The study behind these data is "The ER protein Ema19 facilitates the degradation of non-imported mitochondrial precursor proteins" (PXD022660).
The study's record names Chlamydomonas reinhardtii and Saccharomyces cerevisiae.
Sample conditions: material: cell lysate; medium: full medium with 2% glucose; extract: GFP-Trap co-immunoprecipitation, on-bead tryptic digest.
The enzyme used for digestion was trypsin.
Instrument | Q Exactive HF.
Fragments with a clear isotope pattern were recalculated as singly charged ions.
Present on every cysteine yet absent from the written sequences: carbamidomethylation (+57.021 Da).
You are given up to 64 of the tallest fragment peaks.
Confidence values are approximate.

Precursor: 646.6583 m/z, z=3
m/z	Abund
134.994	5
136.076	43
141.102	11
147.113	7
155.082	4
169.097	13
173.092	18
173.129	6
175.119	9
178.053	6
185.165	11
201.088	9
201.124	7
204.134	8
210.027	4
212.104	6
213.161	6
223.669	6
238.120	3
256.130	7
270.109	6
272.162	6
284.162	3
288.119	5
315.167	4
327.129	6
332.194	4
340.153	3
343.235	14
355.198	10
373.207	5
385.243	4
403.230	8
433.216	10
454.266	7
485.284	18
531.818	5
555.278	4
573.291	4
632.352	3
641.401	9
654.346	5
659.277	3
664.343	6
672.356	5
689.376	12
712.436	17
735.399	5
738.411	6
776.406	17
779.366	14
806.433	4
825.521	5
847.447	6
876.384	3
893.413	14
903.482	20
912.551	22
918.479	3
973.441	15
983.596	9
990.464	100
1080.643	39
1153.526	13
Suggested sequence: AESITAVLYPNDNFAQGK
How sure: 0.99
Modified residues: none
Formula: C86H132N22O29
Intensity explained: 53%
From protein: Glycogen phosphorylase (GPH1, P06738)
Protein positions: 331-348
Taxon: Saccharomyces cerevisiae
Precursor neutral mass: 1936.953 Da
Residues the ladder does not order: A1-E2, I4-A6, N13-F14
Peaks accounted for:
  990.464 y(9)
  136.076 imm. Y
  173.092 a(2)
  973.441 y(9)-NH3
  779.366 y(7)
  893.413 y(8)
  1153.526 y(10)
  185.165 internal VL-CO
  201.088 b(2)
  204.134 y(2)
  403.230 y(4)
  201.124 internal SI
  147.113 y(1)
  270.109 b(3)-H2O
  327.129 internal PND
  213.161 internal VL
  664.343 y(6)
  173.129 internal SI-CO
  212.104 internal PN
  272.162 internal TAV
  288.119 b(3)
  654.346 b(7)-H2O
  672.356 b(7)
  373.207 internal SITA
  555.278 b(6)-H2O
  332.194 y(3)
  385.243 internal ITAV
  315.167 y(3)-NH3
  573.291 b(6)
  876.384 y(8)-NH3
  659.277 internal PNDNFA